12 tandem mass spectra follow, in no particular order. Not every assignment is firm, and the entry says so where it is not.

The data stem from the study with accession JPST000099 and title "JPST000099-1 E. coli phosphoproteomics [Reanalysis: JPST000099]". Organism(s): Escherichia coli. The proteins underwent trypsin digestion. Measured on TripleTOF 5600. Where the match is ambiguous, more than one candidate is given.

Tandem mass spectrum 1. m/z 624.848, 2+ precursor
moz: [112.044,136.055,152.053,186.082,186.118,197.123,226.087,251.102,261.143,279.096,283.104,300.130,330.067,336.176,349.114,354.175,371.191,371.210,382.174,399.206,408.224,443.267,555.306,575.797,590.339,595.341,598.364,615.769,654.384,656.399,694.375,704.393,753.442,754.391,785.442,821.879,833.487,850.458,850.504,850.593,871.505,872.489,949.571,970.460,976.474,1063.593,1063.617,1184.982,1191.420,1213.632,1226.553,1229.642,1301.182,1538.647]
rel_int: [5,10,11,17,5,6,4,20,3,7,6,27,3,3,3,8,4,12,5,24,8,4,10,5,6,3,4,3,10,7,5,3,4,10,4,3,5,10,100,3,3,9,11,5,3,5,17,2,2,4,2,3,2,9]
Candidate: GQNVPVVFFNK (near certain)
Intensity explained: 18%
Species: Escherichia coli
Peak labels: 408.224: y3 | 753.442: y6 | 1063.593: y9 | 300.130: b3 | 399.206: b4 | 694.375: b7 | 283.104: b3-NH3 | 382.174: b4-NH3

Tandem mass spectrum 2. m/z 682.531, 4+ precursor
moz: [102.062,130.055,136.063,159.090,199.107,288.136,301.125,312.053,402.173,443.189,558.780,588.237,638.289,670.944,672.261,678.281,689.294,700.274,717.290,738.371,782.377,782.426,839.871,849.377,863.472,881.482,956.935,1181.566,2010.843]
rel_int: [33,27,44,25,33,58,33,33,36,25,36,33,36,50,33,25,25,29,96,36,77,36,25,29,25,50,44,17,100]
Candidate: WTDNAEPTEDSSDYHVTTS(ph)QHAR (toss-up); WTDNAEPTEDS(ph)SDYHVTTSQHAR (long shot); WTDNAEPTEDSSDYHVT(ph)TSQHAR (long shot); WTDNAEPTEDSS(ph)DYHVTTSQHAR (long shot)
Peak labels, taking the likeliest candidate: 678.281: y5 | 2010.843: y17 | 670.944: y17 3+ | 288.136: b2 | 588.237: b5 | 717.290: b6 | 782.377: y7-H3PO4 | 881.482: y8-H3PO4 | 1181.566: y10-H3PO4 | 689.294: y11-NH3 2+ | 956.935: y17-H3PO4 2+ | 700.274: b6-NH3 | 159.090: Imm-W

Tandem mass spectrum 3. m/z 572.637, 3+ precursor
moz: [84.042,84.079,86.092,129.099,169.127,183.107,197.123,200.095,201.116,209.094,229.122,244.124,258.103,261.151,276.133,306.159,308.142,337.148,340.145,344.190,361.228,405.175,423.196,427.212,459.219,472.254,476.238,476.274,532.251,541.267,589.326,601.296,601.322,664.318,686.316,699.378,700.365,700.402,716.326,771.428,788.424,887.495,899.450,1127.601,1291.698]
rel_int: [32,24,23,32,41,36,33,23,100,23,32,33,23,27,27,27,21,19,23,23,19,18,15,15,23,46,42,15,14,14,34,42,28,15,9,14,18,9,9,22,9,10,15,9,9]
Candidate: DIPVFQEVAQLSQNK (near certain)
Intensity explained: 19%
Species: Escherichia coli
Peak labels: 261.151: y2 | 476.238: y4 | 589.326: y5 | 788.424: y7 | 887.495: y8 | 229.122: b2 | 700.365: b6 | 459.219: y4-NH3 | 699.378: y6-H2O

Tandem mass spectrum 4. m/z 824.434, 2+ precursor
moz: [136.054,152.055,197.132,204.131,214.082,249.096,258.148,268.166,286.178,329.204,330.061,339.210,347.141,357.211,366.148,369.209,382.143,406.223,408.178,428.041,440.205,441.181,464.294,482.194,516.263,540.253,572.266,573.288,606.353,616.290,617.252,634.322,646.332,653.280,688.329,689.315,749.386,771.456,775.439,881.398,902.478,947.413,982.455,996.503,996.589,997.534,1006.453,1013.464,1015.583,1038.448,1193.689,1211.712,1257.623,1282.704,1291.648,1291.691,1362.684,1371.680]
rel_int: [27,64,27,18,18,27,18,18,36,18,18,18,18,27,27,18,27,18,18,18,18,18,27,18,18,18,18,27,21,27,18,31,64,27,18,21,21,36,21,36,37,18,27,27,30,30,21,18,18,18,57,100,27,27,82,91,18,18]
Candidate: TAIAPVIT(ph)IDGPSGAGK (very likely)
Intensity explained: 22%
Species: Escherichia coli
Peak labels: 204.131: y2 | 688.329: y8 | 1291.648: y13 | 646.332: y13 2+ | 1362.684: y14 | 286.178: b3 | 357.211: b4 | 258.148: y3-NH3 | 997.534: y11-H3PO4 | 268.166: b3-H2O | 339.210: b4-H2O | 775.439: p-H3PO4 2+

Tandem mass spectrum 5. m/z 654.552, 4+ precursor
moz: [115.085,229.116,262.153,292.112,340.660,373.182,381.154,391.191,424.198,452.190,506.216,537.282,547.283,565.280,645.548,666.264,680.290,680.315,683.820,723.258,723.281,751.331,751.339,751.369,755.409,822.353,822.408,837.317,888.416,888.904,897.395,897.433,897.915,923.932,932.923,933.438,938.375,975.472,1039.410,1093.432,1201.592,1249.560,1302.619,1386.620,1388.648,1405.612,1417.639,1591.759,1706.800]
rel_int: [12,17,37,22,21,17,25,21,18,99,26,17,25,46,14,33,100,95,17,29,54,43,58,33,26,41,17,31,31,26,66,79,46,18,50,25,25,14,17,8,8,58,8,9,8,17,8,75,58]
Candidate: HGDAALDAASDSVRPLTTNGC(cam)DESR (near certain)
Intensity explained: 65%
Species: Escherichia coli
Peak labels: 262.153: y2 | 391.191: y3 | 506.216: y4 | 666.264: y5 | 723.281: y6 | 837.317: y7 | 938.375: y8 | 1039.410: y9 | 1249.560: y11 | 1591.759: y14 | 1706.800: y15 | 897.395: y16 2+ | 932.923: y17 2+ | 381.154: b4 | 452.190: b5 | 565.280: b6 | 680.290: b7 | 340.660: b7 2+ | 751.339: b8 | 683.820: b14 2+ | 975.472: b20 2+ | 373.182: y3-H2O | 1388.648: y12-NH3 | 888.416: y16-H2O 2+ | 888.904: y16-NH3 2+ | 923.932: y17-H2O 2+ | 424.198: a5 | 537.282: a6

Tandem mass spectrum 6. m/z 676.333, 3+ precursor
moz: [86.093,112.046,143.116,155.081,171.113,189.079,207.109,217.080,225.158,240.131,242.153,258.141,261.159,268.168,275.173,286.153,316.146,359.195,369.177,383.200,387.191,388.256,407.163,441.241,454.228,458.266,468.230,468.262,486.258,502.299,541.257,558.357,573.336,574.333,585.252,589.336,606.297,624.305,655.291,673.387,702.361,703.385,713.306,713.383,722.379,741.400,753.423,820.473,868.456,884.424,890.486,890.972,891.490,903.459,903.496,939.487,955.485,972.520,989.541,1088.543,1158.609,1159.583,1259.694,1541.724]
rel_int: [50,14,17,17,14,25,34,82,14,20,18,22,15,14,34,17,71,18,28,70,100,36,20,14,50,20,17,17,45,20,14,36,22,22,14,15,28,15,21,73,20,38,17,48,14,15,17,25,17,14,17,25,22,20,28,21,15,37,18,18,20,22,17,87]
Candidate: SEVAVPGIDAST(ph)FDGIIQK (likely); SEVAVPGIDAS(ph)TFDGIIQK (long shot)
Species: Escherichia coli
Peak labels, taking the likeliest candidate: 275.173: y2 | 388.256: y3 | 558.357: y5 | 673.387: y6 | 1541.724: y14 | 217.080: b2 | 316.146: b3 | 387.191: b4 | 486.258: b5 | 753.423: b8 | 868.456: b9 | 939.487: b10 | 258.141: y2-NH3 | 903.496: y8-H3PO4 | 722.379: y14-H3PO4 2+ | 369.177: b4-H2O | 359.195: a4 | 268.168: internal-AVP | 454.228: internal-PGIDA

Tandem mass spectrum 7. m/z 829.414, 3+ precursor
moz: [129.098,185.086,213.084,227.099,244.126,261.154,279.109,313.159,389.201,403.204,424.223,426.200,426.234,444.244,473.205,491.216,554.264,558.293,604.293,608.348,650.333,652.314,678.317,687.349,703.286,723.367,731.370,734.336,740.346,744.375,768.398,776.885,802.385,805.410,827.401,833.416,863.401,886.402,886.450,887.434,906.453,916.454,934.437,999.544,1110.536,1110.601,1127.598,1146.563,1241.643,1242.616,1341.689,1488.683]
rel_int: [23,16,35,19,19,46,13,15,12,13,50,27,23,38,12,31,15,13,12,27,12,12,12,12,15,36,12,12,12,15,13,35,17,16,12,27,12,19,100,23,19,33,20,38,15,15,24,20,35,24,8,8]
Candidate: SDKLPEYTPDVNQLYDALYNK (very likely)
Intensity explained: 42%
Species: Escherichia coli
Peak labels: 261.154: y2 | 424.223: y3 | 608.348: y5 | 723.367: y6 | 776.885: y13 2+ | 827.401: y14 2+ | 444.244: b4 | 833.416: b7 | 934.437: b8 | 244.126: y2-NH3 | 1110.536: y9-NH3 | 426.234: b4-H2O | 916.454: b8-H2O | 805.410: a7 | 906.453: a8 | 426.200: internal-PDVN | 491.216: internal-PEYT

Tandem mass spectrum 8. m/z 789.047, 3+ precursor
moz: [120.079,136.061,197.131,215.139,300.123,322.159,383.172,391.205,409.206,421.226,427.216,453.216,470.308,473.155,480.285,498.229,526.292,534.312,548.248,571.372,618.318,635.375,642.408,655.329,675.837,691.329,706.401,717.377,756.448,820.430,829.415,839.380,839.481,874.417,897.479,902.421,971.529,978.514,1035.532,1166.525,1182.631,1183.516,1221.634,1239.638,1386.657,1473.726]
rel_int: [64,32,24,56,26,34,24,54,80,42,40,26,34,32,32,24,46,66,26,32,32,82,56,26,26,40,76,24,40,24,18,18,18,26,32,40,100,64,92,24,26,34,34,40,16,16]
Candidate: ELTTVM(ox)SNSFGFGGTNATLVM(ox)R (near certain)
Intensity explained: 55%
Species: Escherichia coli
Peak labels: 322.159: y2 | 421.226: y3 | 534.312: y4 | 706.401: y6 | 820.430: y7 | 978.514: y9 | 1035.532: y10 | 1239.638: y12 | 1386.657: y13 | 1473.726: y14 | 691.329: b6 | 1183.516: b11 | 618.318: y5-NH3 | 971.529: y10-CH4SO | 1221.634: y12-H2O | 902.421: y17-H2O 2+ | 427.216: b4-H2O | 526.292: b5-H2O | 874.417: b8-H2O | 1166.525: b11-NH3 | 215.139: a2 | 120.079: Imm-F

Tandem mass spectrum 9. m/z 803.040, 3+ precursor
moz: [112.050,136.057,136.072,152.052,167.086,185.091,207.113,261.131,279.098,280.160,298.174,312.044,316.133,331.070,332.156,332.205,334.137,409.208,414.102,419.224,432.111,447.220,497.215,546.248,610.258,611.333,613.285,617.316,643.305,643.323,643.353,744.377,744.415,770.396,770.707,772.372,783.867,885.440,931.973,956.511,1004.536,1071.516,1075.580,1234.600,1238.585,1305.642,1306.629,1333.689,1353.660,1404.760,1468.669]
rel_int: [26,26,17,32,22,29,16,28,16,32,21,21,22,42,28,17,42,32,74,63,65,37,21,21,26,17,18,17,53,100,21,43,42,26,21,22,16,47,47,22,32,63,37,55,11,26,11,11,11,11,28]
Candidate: S(ph)YTLPSLPYAYDALEPHFDK (likely); SY(ph)TLPSLPYAYDALEPHFDK (long shot)
Species: Escherichia coli
Peak labels, taking the likeliest candidate: 409.208: y3 | 643.323: y5 | 772.372: y6 | 885.440: y7 | 1071.516: y9 | 1468.669: y12 | 331.070: b2 | 432.111: b3 | 334.137: b3-H3PO4 | 414.102: b3-H2O | 447.220: b4-H3PO4 | 1238.585: b11-H3PO4 | 1353.660: b12-H3PO4 | 298.174: internal-LPS | 497.215: internal-PHFD

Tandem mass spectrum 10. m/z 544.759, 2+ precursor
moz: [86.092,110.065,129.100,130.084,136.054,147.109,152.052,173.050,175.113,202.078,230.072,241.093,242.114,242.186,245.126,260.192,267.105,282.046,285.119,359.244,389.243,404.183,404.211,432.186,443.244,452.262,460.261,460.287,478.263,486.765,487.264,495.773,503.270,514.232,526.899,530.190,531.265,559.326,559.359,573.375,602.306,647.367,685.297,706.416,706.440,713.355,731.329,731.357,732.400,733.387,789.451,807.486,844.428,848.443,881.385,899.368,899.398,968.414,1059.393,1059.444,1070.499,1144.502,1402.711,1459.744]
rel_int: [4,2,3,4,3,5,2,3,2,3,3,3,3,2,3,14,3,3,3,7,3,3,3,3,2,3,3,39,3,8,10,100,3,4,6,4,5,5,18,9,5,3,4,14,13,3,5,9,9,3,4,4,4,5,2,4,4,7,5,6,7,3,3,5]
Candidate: SNT(ph)FVAELK (likely); S(ph)NTFVAELK (long shot)
Species: Escherichia coli
Peak labels, taking the likeliest candidate: 260.192: y2 | 389.243: y3 | 706.416: y6 | 202.078: b2 | 130.084: y1-NH3 | 242.186: y2-H2O | 443.244: y4-NH3 | 789.451: y7-H3PO4 | 285.119: b3-H3PO4 | 432.186: b4-H3PO4 | 531.265: b5-H3PO4 | 731.329: b7-H3PO4 | 844.428: b8-H3PO4 | 495.773: p-H3PO4 2+

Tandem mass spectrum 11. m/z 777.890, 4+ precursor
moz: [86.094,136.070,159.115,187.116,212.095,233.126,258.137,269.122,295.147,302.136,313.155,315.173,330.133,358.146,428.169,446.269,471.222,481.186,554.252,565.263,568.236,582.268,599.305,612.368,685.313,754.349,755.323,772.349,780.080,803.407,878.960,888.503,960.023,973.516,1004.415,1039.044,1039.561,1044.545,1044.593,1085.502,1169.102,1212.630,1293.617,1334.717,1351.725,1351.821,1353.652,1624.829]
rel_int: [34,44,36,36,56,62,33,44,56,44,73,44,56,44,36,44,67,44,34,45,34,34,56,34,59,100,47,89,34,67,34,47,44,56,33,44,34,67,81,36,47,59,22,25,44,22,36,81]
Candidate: SVDPNTASPYASYLQYGHIAGIDEILEGK (very likely)
Intensity explained: 46%
Species: Escherichia coli
Peak labels: 446.269: y4 | 803.407: y7 | 973.516: y9 | 1044.545: y10 | 1351.725: y13 | 1039.044: y19 2+ | 1169.102: y21 2+ | 1212.630: y22 2+ | 302.136: b3 | 685.313: b7 | 772.349: b8 | 1334.717: y13-NH3 | 1624.829: y15-H2O | 754.349: b8-H2O | 755.323: b8-NH3 | 1085.502: b11-H2O | 159.115: a2 | 471.222: internal-PNTAS | 86.094: Imm-L/I

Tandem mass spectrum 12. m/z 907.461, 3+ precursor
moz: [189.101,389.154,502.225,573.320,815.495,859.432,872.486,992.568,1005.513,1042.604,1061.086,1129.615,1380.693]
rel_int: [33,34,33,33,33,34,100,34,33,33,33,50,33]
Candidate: S(ph)FGDIPLVHGMPFISGIGIEALQNK (very likely)
Intensity explained: 61%
Species: Escherichia coli
Peak labels: 872.486: y8 | 1042.604: y10 | 1129.615: y11 | 1061.086: y20 2+ | 502.225: b5-H3PO4 | 1005.513: b10-H3PO4 | 1380.693: b13-H3PO4